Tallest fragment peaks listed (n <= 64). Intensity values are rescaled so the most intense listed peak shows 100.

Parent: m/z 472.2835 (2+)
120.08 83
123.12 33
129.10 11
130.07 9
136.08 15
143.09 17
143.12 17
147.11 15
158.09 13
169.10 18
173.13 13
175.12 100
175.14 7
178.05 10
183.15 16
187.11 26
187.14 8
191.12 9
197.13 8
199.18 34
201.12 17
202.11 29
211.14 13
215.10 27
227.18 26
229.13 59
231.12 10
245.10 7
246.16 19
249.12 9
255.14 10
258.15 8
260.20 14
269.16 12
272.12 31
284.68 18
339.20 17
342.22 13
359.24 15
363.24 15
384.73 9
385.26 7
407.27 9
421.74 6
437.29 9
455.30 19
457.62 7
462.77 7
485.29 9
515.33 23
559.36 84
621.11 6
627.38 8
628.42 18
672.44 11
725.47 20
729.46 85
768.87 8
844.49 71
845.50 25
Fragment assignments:
158.09 y1-NH3
173.13 internal LS-CO
175.12 y1
187.11 a2
199.18 internal II-CO
201.12 internal LS
215.10 b2
227.18 internal II
229.13 y2-NH3
246.16 y2
258.15 internal GLS
272.12 b3
342.22 y3-NH3
359.24 y3
455.30 y4-NH3
559.36 y5
672.44 y6
729.46 y7
844.49 y8
Proposed sequence: VDGLSIIAR 99%
Monoisotopic mass: 942.5498 Da | Error: +2.8 ppm | Intensity explained: 53% | Bonds covered: 7 of 8 | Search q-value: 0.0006 | From protein: Putative uncharacterized protein YhiL (yhiL, P37629) | Location: 150-158

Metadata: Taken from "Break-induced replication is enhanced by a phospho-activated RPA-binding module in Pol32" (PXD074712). Organisms in this study: Escherichia coli and Saccharomyces cerevisiae. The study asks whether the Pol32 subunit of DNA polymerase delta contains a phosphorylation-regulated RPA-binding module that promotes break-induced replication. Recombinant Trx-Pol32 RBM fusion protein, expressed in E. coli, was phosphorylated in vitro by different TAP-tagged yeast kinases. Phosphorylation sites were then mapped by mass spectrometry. Experimental condition: material: recombinant Trx-Pol32 RBM (aa 248-264) fusion protein expressed in E. coli; treatment: in vitro kinase reaction with TAP-tagged Cdc7. The sample was digested using trypsin. How were the spectra acquired? On Orbitrap Exploris 480, using HCD.